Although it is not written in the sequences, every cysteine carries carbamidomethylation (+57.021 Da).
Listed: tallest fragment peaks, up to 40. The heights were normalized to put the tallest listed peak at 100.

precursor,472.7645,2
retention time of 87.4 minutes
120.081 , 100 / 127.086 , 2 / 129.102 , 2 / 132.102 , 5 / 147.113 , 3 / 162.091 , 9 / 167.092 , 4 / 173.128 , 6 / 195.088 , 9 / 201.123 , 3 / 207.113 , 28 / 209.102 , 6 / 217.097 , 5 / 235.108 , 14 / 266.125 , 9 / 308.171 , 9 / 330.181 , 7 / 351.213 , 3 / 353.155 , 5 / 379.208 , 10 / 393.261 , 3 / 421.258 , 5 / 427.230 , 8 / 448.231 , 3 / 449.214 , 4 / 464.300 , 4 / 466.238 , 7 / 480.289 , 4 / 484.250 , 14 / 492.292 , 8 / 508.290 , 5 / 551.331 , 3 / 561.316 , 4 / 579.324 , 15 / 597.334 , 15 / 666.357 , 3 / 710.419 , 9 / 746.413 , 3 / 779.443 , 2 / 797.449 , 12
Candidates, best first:
1. FSLLGHASI: 99%
Modified residues: none | Calculated mass: 943.5127 Da | Error: +1.8 ppm | Share of listed intensity explained: 82% | Backbone bonds with an ion: 6 of 8 | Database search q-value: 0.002 | Source protein: C4b-binding protein alpha chain (C4BPA, P04003) | Position in protein: 207-215 | Organism: Homo sapiens | Residues the ladder does not order: H6-S8
Assigned peaks:
immonium F	120.08
a2	207.11
y6-H2O	579.32
y6	597.33
y5	484.25
b2	235.11
y8	797.45
int. LGHA	379.21
int. GH	195.09
int. LGH	308.17
int. GHA	266.13
y7	710.42
y4	427.23
y5-H2O	466.24
b3-H2O	330.18
int. HA	209.10
b2-H2O	217.10
int. LLGH	421.26
y1	132.10
int. GHAS	353.16
int. GH-CO	167.09
y2-H2O	201.12
y8-H2O	779.44

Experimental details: organism=Homo sapiens. Enzyme: trypsin. Setup: LTQ Orbitrap Elite, HCD.